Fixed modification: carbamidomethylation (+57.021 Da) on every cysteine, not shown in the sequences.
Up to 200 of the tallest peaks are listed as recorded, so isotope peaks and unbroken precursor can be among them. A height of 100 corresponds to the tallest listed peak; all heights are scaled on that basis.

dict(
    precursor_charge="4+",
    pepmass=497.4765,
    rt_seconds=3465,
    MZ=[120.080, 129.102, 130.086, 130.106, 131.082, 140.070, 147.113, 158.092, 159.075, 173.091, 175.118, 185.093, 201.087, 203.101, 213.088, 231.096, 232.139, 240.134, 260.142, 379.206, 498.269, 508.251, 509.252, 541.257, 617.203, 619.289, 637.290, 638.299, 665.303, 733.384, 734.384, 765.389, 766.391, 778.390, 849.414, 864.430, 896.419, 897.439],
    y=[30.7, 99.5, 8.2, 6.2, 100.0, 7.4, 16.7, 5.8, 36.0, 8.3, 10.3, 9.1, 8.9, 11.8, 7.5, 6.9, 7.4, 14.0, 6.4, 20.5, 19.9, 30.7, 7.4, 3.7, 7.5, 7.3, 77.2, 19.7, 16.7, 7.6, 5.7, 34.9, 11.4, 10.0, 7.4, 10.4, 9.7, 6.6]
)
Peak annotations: y1 +R = 175.118 | y2 +G = 232.139 | y3 +F = 379.206 | y4 +E = 508.251 | y5 +E = 637.290 | y6 +K = 765.389 | y7 +M = 896.419 | y9++ +AN = 541.257 | b2 +SA = 159.075 | y1-NH3 = 158.092 | y5-H2O = 619.289 | a2 = 131.082 | int AE-CO = 173.091 | int AE = 201.087 | int ET-CO = 203.101 | int ET-H2O = 213.088 | int ET = 231.096 | int MK = 260.142 | imm F = 120.080 | y4 isotope = 509.252 | y5 isotope = 638.299 | y6 isotope = 766.391
Possible sequences:
1. SAETEKEMANMKEEFGR (confidence 99%)
Modified residues: none
Formula: C81H131N23O31S2
Calculated mass: 1985.8823 Da
Precursor mass error: -2.7 ppm
Intensity explained: 65%
Cleavages seen: 9 of 16
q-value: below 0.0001
Order not fixed by the main ion series: S1-A2, E3-M8, A9-N10

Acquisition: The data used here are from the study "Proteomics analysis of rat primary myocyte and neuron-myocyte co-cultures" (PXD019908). This sample is of Rattus norvegicus origin. Protein digestion was performed with trypsin. Acquisition instrument: Q Exactive.